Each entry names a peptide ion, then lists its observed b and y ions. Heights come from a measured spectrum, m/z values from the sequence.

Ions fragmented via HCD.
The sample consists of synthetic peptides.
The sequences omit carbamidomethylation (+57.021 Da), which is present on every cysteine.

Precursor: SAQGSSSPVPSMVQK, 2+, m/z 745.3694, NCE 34
147.113 / 6% = y1; 159.076 / 13% = b2; 275.171 / 13% = y2; 287.135 / 7% = b3; 344.156 / 5% = b4; 374.240 / 10% = y3;
431.188 / 3% = b5; 505.280 / 8% = y4; 592.312 / 4% = y5; 689.365 / 100% = y6; 788.433 / 4% = y7; 885.486 / 47% = y8;
972.518 / 21% = y9; 1059.550 / 17% = y10; 1146.582 / 11% = y11; 1203.604 / 21% = y12

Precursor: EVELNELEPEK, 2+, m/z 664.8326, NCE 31
147.113 / 29% = y1; 229.118 / 29% = b2; 276.155 / 16% = y2; 358.161 / 20% = b3; 373.208 / 100% = y3; 471.245 / 2% = b4;
502.251 / 15% = y4; 615.335 / 14% = y5; 714.330 / 2% = b6; 744.377 / 17% = y6; 827.415 / 4% = b7; 858.420 / 36% = y7;
971.504 / 31% = y8; 1100.547 / 37% = y9; 1199.615 / 1% = y10

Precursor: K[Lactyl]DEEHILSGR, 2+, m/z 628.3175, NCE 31
175.119 / 100% = y1; 232.140 / 20% = y2; 273.174 / 4% = y5^2; 316.150 / 42% = b2; 319.172 / 58% = y3; 341.703 / 9% = y6^2;
356.151 / 3% = b5^2; 406.225 / 9% = y7^2; 412.693 / 2% = b6^2; 432.257 / 80% = y4; 445.193 / 19% = b3; 469.235 / 1% = b7^2;
470.746 / 21% = y8^2; 528.259 / 35% = y9^2; 545.341 / 58% = y5; 574.235 / 14% = b4; 682.399 / 49% = y6; 711.294 / 22% = b5;
811.442 / 18% = y7; 824.378 / 14% = b6; 937.463 / 20% = b7; 940.485 / 29% = y8; 1024.495 / 2% = b8; 1055.512 / 30% = y9;
1081.516 / 2% = b9

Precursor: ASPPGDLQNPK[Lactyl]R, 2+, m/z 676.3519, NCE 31
159.076 / 5% = b2; 175.119 / 29% = y1; 256.129 / 1% = b3; 353.182 / 1% = b4; 375.235 / 1% = y2; 410.203 / 1% = b5;
472.288 / 3% = y3; 548.791 / 20% = y9^2; 586.331 / 5% = y4; 589.296 / 3% = b11^2; 597.317 / 100% = y10^2; 638.314 / 1% = b7;
640.833 / 1% = y11^2; 714.389 / 4% = y5; 766.373 / 1% = b8; 827.473 / 3% = y6; 942.500 / 1% = y7; 999.522 / 4% = y8;
1096.575 / 17% = y9; 1193.627 / 2% = y10

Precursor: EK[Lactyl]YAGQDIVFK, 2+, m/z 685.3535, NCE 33
147.113 / 37% = y1; 294.181 / 51% = y2; 330.166 / 59% = b2; 393.250 / 41% = y3; 439.243 / 5% = y8^2; 493.229 / 19% = b3;
506.334 / 21% = y4; 538.767 / 13% = b9^2; 612.301 / 4% = b10^2; 621.361 / 13% = y5; 749.419 / 9% = y6; 806.441 / 67% = y7;
877.478 / 88% = y8; 1040.541 / 100% = y9; 1076.526 / 11% = b9

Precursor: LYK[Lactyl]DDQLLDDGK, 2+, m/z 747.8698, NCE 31
147.113 / 18% = y1; 204.134 / 48% = y2; 277.155 / 30% = b2; 319.161 / 45% = y3; 418.195 / 2% = b6^2; 434.188 / 68% = y4;
474.737 / 1% = b7^2; 477.271 / 30% = b3; 531.279 / 1% = b8^2; 547.272 / 53% = y5; 592.298 / 5% = b4; 609.796 / 19% = y10^2;
646.306 / 1% = b10^2; 660.356 / 30% = y6; 691.328 / 16% = y11^2; 707.325 / 5% = b5; 788.415 / 17% = y7; 835.383 / 4% = b6;
903.442 / 38% = y8; 948.467 / 4% = b7; 1018.469 / 100% = y9; 1218.585 / 66% = y10; 1381.648 / 6% = y11

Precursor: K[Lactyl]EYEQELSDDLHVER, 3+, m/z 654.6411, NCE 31
175.119 / 100% = y1; 270.648 / 3% = y4^2; 304.162 / 8% = y2; 327.190 / 2% = y5^2; 330.166 / 19% = b2; 375.669 / 2% = b5^2;
403.230 / 11% = y3; 442.217 / 4% = y7^2; 485.733 / 4% = y8^2; 493.229 / 8% = b3; 540.248 / 1% = b8^2; 540.289 / 15% = y4;
542.275 / 4% = y9^2; 606.796 / 1% = y10^2; 622.272 / 5% = b4; 653.373 / 4% = y5; 670.826 / 1% = y11^2; 735.347 / 2% = y12^2;
750.330 / 3% = b5; 768.400 / 4% = y6; 780.347 / 2% = b12^2; 816.879 / 3% = y13^2; 879.373 / 2% = b6; 883.427 / 4% = y7;
970.459 / 16% = y8; 992.457 / 1% = b7; 1079.489 / 1% = b8; 1083.543 / 3% = y9; 1194.516 / 1% = b9; 1212.585 / 7% = y10;
1340.644 / 2% = y11

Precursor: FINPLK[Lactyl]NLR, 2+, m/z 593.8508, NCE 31
175.119 / 53% = y1; 261.160 / 37% = b2; 288.203 / 8% = y2; 301.685 / 1% = y4^2; 358.227 / 17% = y5^2; 375.203 / 18% = b3;
402.246 / 5% = y3; 406.753 / 27% = y6^2; 450.253 / 1% = b7^2; 463.775 / 3% = y7^2; 472.255 / 4% = b4; 602.362 / 28% = y4;
715.446 / 15% = y5; 812.499 / 100% = y6; 926.542 / 94% = y7; 1039.626 / 1% = y8

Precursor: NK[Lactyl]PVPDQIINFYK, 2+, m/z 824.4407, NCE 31
147.113 / 10% = y1; 310.176 / 4% = y2; 315.166 / 100% = b2; 362.187 / 2% = b6^2; 399.231 / 12% = y6^2; 412.219 / 11% = b3;
457.245 / 8% = y3; 463.261 / 1% = y7^2; 511.287 / 4% = b4; 569.301 / 17% = y9^2; 571.287 / 7% = y4; 618.835 / 2% = y10^2;
667.361 / 1% = y11^2; 684.372 / 7% = y5; 723.367 / 1% = b6; 797.456 / 5% = y6; 925.514 / 5% = y7; 1040.541 / 4% = y8;
1077.594 / 1% = b9; 1137.594 / 42% = y9; 1191.637 / 1% = b10; 1236.662 / 4% = y10; 1333.715 / 37% = y11

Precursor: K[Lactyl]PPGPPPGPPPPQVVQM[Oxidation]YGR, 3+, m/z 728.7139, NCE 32
175.119 / 14% = y1; 232.140 / 5% = y2; 275.155 / 5% = b5^2; 298.176 / 18% = b2; 323.682 / 17% = b6^2; 385.187 / 3% = y6^2;
395.204 / 3% = y3; 395.229 / 3% = b3; 400.719 / 24% = b8^2; 449.245 / 15% = b9^2; 452.250 / 7% = b4; 497.771 / 5% = b10^2;
542.239 / 5% = y4; 546.298 / 1% = b11^2; 547.277 / 6% = y9^2; 549.303 / 7% = b5; 595.803 / 11% = y10^2; 644.329 / 15% = y11^2;
646.356 / 4% = b6; 670.298 / 4% = y5; 692.856 / 14% = y12^2; 708.388 / 3% = b14^2; 743.409 / 1% = b7; 769.366 / 4% = y6;
769.893 / 1% = y14^2; 800.430 / 100% = b8; 866.946 / 2% = y16^2; 868.435 / 11% = y7; 897.483 / 10% = b9; 943.983 / 4% = y18^2;
994.536 / 1% = b10; 996.493 / 4% = y8; 1091.588 / 2% = b11; 1093.546 / 28% = y9; 1190.599 / 13% = y10; 1287.651 / 10% = y11;
1316.700 / 1% = b13